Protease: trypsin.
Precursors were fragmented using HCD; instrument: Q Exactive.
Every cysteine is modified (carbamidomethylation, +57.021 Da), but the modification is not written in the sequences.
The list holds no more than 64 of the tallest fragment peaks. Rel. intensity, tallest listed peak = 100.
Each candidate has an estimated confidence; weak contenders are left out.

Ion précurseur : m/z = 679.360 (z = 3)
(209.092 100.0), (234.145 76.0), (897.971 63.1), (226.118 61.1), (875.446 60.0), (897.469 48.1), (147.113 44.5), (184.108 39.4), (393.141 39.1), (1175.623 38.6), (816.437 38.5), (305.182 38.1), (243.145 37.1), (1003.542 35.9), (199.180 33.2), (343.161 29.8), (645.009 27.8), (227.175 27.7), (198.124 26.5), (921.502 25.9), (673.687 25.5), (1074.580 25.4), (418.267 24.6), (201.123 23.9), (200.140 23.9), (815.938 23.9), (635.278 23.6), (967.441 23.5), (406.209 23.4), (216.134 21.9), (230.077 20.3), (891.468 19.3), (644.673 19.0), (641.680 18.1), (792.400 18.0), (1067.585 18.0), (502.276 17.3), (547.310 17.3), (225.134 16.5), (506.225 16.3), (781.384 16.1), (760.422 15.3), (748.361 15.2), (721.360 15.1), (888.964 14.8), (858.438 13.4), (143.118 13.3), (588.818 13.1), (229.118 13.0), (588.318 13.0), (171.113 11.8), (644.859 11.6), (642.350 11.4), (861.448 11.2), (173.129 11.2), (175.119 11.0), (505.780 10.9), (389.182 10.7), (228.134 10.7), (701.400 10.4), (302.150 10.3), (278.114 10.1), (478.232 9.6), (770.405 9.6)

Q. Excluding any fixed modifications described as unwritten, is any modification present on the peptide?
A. Nope.

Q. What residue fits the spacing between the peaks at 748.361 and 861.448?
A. With a residue mass of 113.084, leucine or isoleucine (L/I) matches the gap of 113.087.

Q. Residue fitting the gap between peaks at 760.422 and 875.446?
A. The two peaks differ by 115.024; this matches aspartate (D), residue mass 115.027.

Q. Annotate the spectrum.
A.
- 147.11: y1
- 199.18: int. LL-CO
- 200.14: int. AK
- 201.12: y4-NH3 2+
- 216.13: y2-H2O
- 225.13: b2-H2O
- 226.12: b2-NH3
- 227.18: int. LL
- 229.12: int. DL
- 230.08: int. ND
- 234.15: y2
- 243.15: b2
- 278.11: int. YN
- 305.18: y3
- 343.16: int. NDL
- 389.18: b3-NH3
- 393.14: int. YND
- 406.21: b3
- 418.27: y4
- 502.28: y9 2+
- 506.23: int. YNDL
- 547.31: y5
- 588.32: y11 2+
- 588.82: y11 2+ iso1
- 635.28: b5
- 644.86: y12 2+
- 673.69: precursor-NH3 3+
- 701.40: y13 2+
- 748.36: b6
- 760.42: y7
- 815.94: y15 2+
- 816.44: y15 2+ iso1
- 861.45: b7
- 875.45: y8
- 897.47: y16 2+
- 897.97: y16 2+ iso1
- 1003.54: y9
- 1074.58: y10
- 1175.62: y11

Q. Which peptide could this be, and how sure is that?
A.
  NKYNDLLTAKDNVELASK (secure)

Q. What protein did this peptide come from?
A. Outer membrane efflux protein (Cthe_1764, A3DGA6, Acetivibrio thermocellus), residues 286 to 303.

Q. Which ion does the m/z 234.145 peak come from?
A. You are looking at y2 at m/z 234.145, which corresponds to the last 2 residues (SK), charge 1+.